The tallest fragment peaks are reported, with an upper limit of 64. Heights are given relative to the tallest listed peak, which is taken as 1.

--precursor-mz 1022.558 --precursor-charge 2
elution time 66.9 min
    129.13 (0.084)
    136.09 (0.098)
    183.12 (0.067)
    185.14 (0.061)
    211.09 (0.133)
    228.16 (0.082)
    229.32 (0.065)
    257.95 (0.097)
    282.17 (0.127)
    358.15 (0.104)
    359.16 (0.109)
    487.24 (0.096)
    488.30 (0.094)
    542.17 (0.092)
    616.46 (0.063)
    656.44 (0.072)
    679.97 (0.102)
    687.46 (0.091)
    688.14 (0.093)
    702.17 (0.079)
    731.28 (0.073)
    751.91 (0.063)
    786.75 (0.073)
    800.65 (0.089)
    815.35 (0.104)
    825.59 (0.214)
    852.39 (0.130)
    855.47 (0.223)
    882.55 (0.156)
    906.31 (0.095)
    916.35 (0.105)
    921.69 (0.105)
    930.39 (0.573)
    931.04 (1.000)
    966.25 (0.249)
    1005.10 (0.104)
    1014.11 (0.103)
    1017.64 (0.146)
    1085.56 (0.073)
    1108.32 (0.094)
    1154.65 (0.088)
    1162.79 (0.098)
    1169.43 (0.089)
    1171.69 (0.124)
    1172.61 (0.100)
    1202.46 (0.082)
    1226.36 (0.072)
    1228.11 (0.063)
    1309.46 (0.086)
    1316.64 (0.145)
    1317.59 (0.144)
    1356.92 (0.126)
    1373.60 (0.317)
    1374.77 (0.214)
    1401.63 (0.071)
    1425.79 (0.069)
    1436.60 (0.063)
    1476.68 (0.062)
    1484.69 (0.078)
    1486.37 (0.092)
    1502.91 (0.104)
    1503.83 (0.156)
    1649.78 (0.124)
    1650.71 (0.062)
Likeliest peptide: LAPLFEGGSSELLNKEIAR - 99%
Modifications: none | Molecular formula: C91H150N24O29 | Calculated monoisotopic mass: 2043.1001 Da | Share of listed intensity explained: 39% | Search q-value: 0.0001 | Order not fixed by the main ion series: G8-S9, E11-N14, K15-E16, I17-R19
Identified fragments: 359.16 is y3, 616.46 is y5, 1085.56 is y9, 1172.61 is y10, 1316.64 is y12, 1373.60 is y13, 687.46 is y13++, 1502.91 is y14, 751.91 is y14++, 1649.78 is y15, 825.59 is y15++, 930.39 is y17++, 966.25 is y18++, 185.14 is b2, 282.17 is b3, 542.17 is b5, 228.16 is y2-H2O, 1154.65 is y10-H2O, 1484.69 is y14-H2O, 1317.59 is y12 13C, 1374.77 is y13 13C, 1650.71 is y15 13C

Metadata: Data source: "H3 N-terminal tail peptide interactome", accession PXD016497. Sample source (organism): Xenopus laevis. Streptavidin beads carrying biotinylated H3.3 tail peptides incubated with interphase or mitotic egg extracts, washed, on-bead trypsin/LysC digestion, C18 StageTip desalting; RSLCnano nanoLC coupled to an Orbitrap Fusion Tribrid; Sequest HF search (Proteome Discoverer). The sample: material: egg extract; extract: biotinylated H3.3 N-terminal tail peptide pull-down, streptavidin beads. Proteolytic enzyme: trypsin. Fragmentation used: HCD. Fragments were measured at unit resolution, so match them within 0.5 m/z.